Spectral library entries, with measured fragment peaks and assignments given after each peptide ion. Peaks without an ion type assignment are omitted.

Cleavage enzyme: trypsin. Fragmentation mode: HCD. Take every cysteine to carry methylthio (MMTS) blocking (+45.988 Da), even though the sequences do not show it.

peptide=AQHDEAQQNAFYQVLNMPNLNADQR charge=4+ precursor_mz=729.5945
[120.08,0.16] immonium F; [136.08,0.19] immonium Y
[200.10,0.04] b2; [200.14,0.08] QV-CO internal
[212.10,0.13] PN internal; [228.13,0.13] QV internal
[243.11,0.05] QN internal; [283.14,0.04] FY-CO internal
[292.13,0.20] YQ internal; [303.18,0.36] y2
[311.14,0.04] FY internal; [327.20,0.05] VLN internal
[337.16,0.05] b3; [390.67,0.06] b7^2
[418.21,0.06] y3; [452.19,0.05] b4
[454.70,0.06] b8^2; [455.72,0.04] y8-NH3^2
[464.23,0.27] y8^2; [489.25,0.09] y4
[503.20,0.08] b9-NH3^2; [511.72,0.15] b9^2
[529.76,0.04] y9^2; [538.72,0.04] b10-NH3^2
[547.24,0.25] b10^2; [581.23,0.11] b5
[603.28,0.27] y5; [612.26,0.04] b11-NH3^2
[620.77,0.07] b11^2; [621.27,0.08] b11^2 13C
[652.27,0.14] b6; [693.79,0.05] b12-NH3^2
[702.30,0.05] b12^2; [716.37,0.11] y6
[752.33,0.05] a7; [757.82,0.07] b13-NH3^2
[766.32,0.07] b13^2; [780.32,0.15] b7
[807.36,0.05] b14-NH3^2; [815.87,0.08] b14^2
[830.41,0.18] y7; [908.38,0.08] b8
[910.44,0.11] y8-NH3; [927.46,1.00] y8
[1022.43,0.05] b9; [1058.50,0.10] y9
[1093.46,0.14] b10; [1172.54,0.21] y10
[1223.51,0.05] b11-NH3; [1240.52,0.09] b11
[1285.62,0.11] y11; [1403.60,0.06] b12
ID confidence: 0.99

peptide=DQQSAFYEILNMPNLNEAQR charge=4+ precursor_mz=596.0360
[120.08,0.25] immonium F; [136.08,0.62] immonium Y
[175.12,0.10] y1; [184.11,0.05] PN-CO internal
[199.18,0.08] IL-CO internal; [200.14,0.05] LN-CO internal
[212.10,0.26] PN internal; [216.10,0.06] a2
[218.10,0.19] NM-CO internal; [227.17,0.05] IL internal
[228.13,0.39] LN internal; [244.09,0.18] b2
[246.09,0.06] NM internal; [293.11,0.10] YE internal
[303.18,0.06] y2; [325.19,0.10] PNL internal
[341.22,0.16] ILN internal; [343.14,0.05] NMP internal
[372.15,0.15] b3; [374.21,0.23] y3
[440.18,0.05] FYE internal; [441.17,0.10] b4-H2O
[459.18,0.06] b4; [462.73,0.14] y8-NH3^2
[471.24,0.42] y8^2; [472.26,0.06] ILNM internal
[503.26,0.28] y4; [512.21,0.17] b5-H2O
[530.22,0.12] b5; [536.77,0.10] y9^2
[600.27,0.07] y5-NH3; [617.30,0.58] y5
[659.27,0.08] b6-H2O; [677.29,0.26] b6
[713.36,0.06] y6-NH3; [730.38,0.23] y6
[823.32,0.05] b7-NH3; [827.40,0.08] y7-NH3
[840.36,0.13] b7; [844.42,0.20] y7
[924.45,0.24] y8-NH3; [941.48,1.00] y8
[951.39,0.09] b8-H2O; [952.36,0.07] b8-NH3
[969.40,0.18] b8; [1065.46,0.05] b9-NH3
[1072.52,0.09] y9; [1082.47,0.13] b9
[1169.53,0.06] y10-NH3; [1186.56,0.08] y10
ID confidence: 0.99

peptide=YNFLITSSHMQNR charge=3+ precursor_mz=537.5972
[120.08,0.10] immonium F; [136.08,1.00] immonium Y
[175.12,0.04] y1; [187.14,0.06] IT-CO internal
[197.13,0.02] IT-H2O internal; [199.18,0.11] LI-CO internal
[215.14,0.05] IT internal; [227.17,0.05] LI internal
[233.16,0.17] FL-CO internal; [234.12,0.12] NF-CO internal
[250.12,0.09] a2; [261.09,0.14] b2-NH3
[261.16,0.18] FL internal; [262.12,0.10] NF internal
[278.11,0.42] b2; [289.16,0.03] y2
[328.22,0.02] LIT internal; [343.16,0.09] y5^2
[374.24,0.02] FLI internal; [375.20,0.10] NFL internal
[386.68,0.09] y6^2; [408.15,0.03] b3-NH3
[413.18,0.02] TSSH internal; [417.22,0.08] y3
[421.19,0.02] y7-H2O^2; [425.18,0.09] b3
[430.19,0.16] y7^2; [471.71,0.05] y8-H2O^2
[472.21,0.03] y8-NH3^2; [480.72,0.45] y8^2
[528.25,0.04] y9-H2O^2; [548.26,0.19] y4
[584.79,0.02] y10-H2O^2; [593.80,0.13] y10^2
[667.34,0.11] y11^2; [685.32,0.13] y5
[715.84,0.02] y12-NH3^2; [724.35,0.03] y12^2
[772.35,0.14] y6; [841.37,0.01] y7-H2O
[842.36,0.03] y7-NH3; [859.38,0.30] y7
[942.41,0.02] y8-H2O; [943.41,0.03] y8-NH3
[960.43,0.51] y8; [1073.51,0.21] y9
[1186.60,0.04] y10
ID confidence: 0.99

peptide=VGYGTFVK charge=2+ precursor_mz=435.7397
[120.08,0.05] immonium F; [129.10,0.24] a2
[130.09,0.04] y1-NH3; [136.08,0.38] immonium Y
[147.11,0.11] y1; [157.10,0.17] b2
[193.10,0.05] GY-CO internal; [219.15,0.02] FV-CO internal
[221.09,0.04] GY internal; [228.17,0.01] y2-H2O
[246.18,0.11] y2; [247.14,0.01] FV internal
[249.12,0.02] TF internal; [278.11,0.02] GYG internal
[288.13,0.08] GTF-H2O internal; [304.13,0.02] YGT-H2O internal
[306.14,0.03] GTF internal; [322.14,0.04] YGT internal
[348.69,0.02] y6-H2O^2; [357.69,0.02] y6^2
[379.16,0.03] GYGT internal; [393.25,0.09] y3
[405.21,0.03] GTFV internal; [426.74,0.01] p-H2O^2
[460.22,0.01] b5-H2O; [469.21,0.03] YGTF internal
[494.30,0.06] y4; [533.31,0.03] y5-H2O
[551.32,0.30] y5; [597.30,0.04] a6
[607.29,0.06] b6-H2O; [625.30,0.04] b6
[696.37,0.01] y6-H2O; [714.38,0.31] y6
[753.39,0.04] y7-H2O; [771.40,1.00] y7
ID confidence: 0.99

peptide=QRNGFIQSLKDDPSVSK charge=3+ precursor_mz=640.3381
[129.10,0.71] y1-H2O; [130.09,0.18] y1-NH3
[147.11,0.37] y1; [185.09,0.07] PS internal
[216.13,0.17] y2-H2O; [234.14,0.88] y2
[302.15,0.06] b5^2; [333.21,0.10] y3
[358.69,0.05] b6^2; [359.16,0.07] KDD internal
[371.19,0.06] PSVS internal; [420.24,0.05] y4
[422.72,0.11] b7^2; [438.23,0.12] y8^2
[457.23,0.11] b8-H2O^2; [466.24,0.11] b8^2
[499.29,0.08] y5-H2O; [517.30,1.00] y5
[538.28,0.07] y10^2; [586.27,0.06] b5-NH3
[593.30,0.05] y11-H2O^2; [602.31,0.06] y11^2
[603.30,0.48] b5; [632.33,0.09] y6
[634.33,0.21] p-H2O^3; [634.67,0.28] p-NH3^3
[644.34,0.12] b11^2; [688.39,0.15] a6
[692.85,0.12] b12-H2O^2; [693.35,0.23] b12-NH3^2
[701.86,0.86] b12^2; [716.38,0.51] b6
[747.35,0.30] y7; [784.89,0.15] b14-H2O^2
[785.39,0.20] b14-H2O^2 13C; [793.90,0.22] b14^2
[834.93,0.07] b15-NH3^2; [843.43,0.14] b15^2
[844.44,0.28] b7; [875.45,0.39] y8
[913.46,0.08] b8-H2O; [914.45,0.06] b8-NH3
[931.47,0.23] b8; [988.53,0.10] y9
[1016.56,0.14] a9; [1044.56,0.27] b9
[1075.56,0.22] y10; [1203.62,0.06] y11
[1402.71,0.07] b12
ID confidence: 0.99

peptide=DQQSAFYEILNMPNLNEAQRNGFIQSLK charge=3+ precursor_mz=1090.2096
[120.08,0.13] immonium F; [216.10,0.31] a2
[226.08,0.11] b2-H2O; [227.07,0.19] b2-NH3
[228.13,0.10] LN internal; [244.09,1.00] b2
[269.12,0.12] QSA-H2O internal; [287.13,0.14] QSA internal
[293.11,0.19] YE internal; [341.22,0.11] ILN internal
[347.23,0.26] y3; [355.12,0.23] b3-NH3
[372.15,0.59] b3; [406.20,0.13] YEI internal
[440.18,0.20] FYE internal; [441.17,0.37] b4-H2O
[459.18,0.30] b4; [475.29,0.24] y4
[512.21,0.49] b5-H2O; [530.22,0.25] b5
[659.27,0.10] b6-H2O; [677.29,0.25] b6
[792.46,0.27] y7; [840.35,0.12] b7
[906.48,0.12] y16-NH3^2; [914.99,0.48] y16^2
[969.39,0.14] b8; [980.50,0.19] y17^2
[1037.53,0.34] y18^2; [1038.03,0.82] y18^2 13C
[1094.07,0.38] y19^2; [1150.62,0.21] y20^2
[1206.62,0.11] y21-NH3^2; [1207.12,0.21] y21-NH3^2 13C
[1215.14,0.23] y21^2; [1440.66,0.11] b12
[1828.97,0.33] y16; [1829.96,0.69] y16 13C
ID confidence: 0.99